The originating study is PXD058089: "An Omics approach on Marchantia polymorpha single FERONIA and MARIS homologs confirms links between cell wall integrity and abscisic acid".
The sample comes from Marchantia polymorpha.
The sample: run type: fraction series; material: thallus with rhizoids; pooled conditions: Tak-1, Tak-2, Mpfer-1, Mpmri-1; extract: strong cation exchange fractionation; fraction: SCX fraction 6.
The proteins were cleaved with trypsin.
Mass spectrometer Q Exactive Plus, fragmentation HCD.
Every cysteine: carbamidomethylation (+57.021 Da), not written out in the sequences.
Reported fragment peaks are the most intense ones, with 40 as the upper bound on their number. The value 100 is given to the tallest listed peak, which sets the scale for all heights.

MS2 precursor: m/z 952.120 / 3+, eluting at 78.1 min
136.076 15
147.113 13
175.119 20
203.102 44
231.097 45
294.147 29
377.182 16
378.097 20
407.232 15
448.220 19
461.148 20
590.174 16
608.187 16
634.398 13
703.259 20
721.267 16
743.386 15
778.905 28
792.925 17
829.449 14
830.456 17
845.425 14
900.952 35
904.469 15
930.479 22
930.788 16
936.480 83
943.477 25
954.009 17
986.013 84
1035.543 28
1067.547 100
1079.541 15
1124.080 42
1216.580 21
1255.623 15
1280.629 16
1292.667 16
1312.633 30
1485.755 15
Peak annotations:
| m/z | ion |
|---|---|
| 1067.547 | y(19)++ |
| 986.013 | y(18)++ |
| 936.480 | y(17)++ |
| 231.097 | b(2) |
| 203.102 | a(2) |
| 1124.080 | y(20)++ |
| 900.952 | y(16)++ |
| 1312.633 | y(23)++ |
| 294.147 | y(2) |
| 1035.543 | y(19)-CH4SO++ |
| 1216.580 | y(10) |
| 461.148 | b(4) |
| 378.097 | int(DDM(ox)) |
| 703.259 | b(6)-H2O |
| 792.925 | y(14)++ |
| 954.009 | y(18)-CH4SO++ |
| 608.187 | b(5) |
| 1280.629 | y(23)-CH4SO++ |
| 590.174 | b(5)-H2O |
| 721.267 | b(6) |
| 930.788 | precursor-CH4SO+++ |
| 743.386 | y(13)++ |
| 1079.541 | y(9) |
| 136.076 | imm Y |
| 1485.755 | y(13) |
| 407.232 | y(3) |
| 147.113 | y(1) |
| 634.398 | y(5) |
Possible identities: {"TEDDM(ox)LYVASEVGVLHSNEDKVIM(ox)K": 0.99}
Molecular formula: C121H196N30O45S2; Calculated mass: 2853.3412 Da; Backbone bonds with an ion: 15 of 24; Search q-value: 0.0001; Protein match: glutamate synthase (ferredoxin) (AXG93_3217s1470, A0A176VWF3); Taxon: Marchantia polymorpha; Precursor neutral mass: 2853.338 Da